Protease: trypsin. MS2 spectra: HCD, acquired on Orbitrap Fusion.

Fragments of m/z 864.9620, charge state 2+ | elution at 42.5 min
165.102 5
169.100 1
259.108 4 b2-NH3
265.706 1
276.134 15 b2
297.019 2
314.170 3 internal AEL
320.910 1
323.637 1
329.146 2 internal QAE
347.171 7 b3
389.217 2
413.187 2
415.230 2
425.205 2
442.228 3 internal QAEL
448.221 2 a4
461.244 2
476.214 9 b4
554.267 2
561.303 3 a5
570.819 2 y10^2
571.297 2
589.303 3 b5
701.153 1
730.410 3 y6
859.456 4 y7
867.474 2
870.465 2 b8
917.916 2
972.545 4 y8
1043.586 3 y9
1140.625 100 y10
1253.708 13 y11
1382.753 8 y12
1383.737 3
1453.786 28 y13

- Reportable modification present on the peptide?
  The answer is no.

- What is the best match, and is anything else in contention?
  FQAELPALELEELAR
Confidence: 99%
Also possible: none in contention

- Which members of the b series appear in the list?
  b2, b3, b4, b5 and b8.

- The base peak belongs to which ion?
  m/z: 1140.625 | Ion: y10 | Description: the last 10 residues (PALELEELAR), charge 1+